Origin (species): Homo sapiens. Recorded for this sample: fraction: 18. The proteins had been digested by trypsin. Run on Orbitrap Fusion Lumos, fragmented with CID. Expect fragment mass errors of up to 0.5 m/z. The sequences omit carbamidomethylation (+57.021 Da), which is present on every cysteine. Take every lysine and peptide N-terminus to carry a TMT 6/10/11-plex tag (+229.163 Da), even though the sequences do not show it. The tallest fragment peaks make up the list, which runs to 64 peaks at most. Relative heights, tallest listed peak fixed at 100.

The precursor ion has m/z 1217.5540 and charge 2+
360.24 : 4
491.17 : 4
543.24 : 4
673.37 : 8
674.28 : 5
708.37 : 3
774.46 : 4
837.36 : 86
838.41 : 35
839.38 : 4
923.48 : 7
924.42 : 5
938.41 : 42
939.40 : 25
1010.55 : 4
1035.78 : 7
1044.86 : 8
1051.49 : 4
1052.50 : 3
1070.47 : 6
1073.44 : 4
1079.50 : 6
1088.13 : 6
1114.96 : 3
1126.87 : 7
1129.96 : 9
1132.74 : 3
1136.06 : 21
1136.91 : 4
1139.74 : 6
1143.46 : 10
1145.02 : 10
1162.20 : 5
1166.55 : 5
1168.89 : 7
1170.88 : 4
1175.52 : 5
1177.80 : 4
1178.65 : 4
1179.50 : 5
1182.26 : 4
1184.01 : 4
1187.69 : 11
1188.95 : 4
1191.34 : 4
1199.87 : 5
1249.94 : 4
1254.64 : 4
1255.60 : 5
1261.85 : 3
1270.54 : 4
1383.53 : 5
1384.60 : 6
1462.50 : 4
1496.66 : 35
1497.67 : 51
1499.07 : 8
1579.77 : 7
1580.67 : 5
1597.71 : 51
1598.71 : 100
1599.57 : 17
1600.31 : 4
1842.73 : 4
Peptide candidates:
1. AMFESQSEDELTPFDMSIQ [0.90]
Modified residues: only the fixed ones
Chemical formula: C102[13C]4H161N22[15N]O38S2
Theoretical neutral mass: 2433.0919 Da
Mass error: +0.6 ppm
Intensity explained: 42%
Cleavages seen: 7 of 18
Protein: X-ray repair cross-complementing protein 6 (XRCC6, P12956)
Cleavage: one end was not made by the enzyme
Stretches of unproven order: A1-E4, S5-Q6, E8-D9, P13-Q19
Peak annotations: 837.36 y7, 938.41 y8, 1051.49 y9, 708.37 b4, 923.48 b6, 1010.55 b7, 1254.64 b9, 1383.53 b10, 1496.66 b11, 1597.71 b12, 1579.77 b12-H2O, 838.41 y7 13C, 924.42 b6 13C, 939.40 y8 13C, 1052.50 y9 13C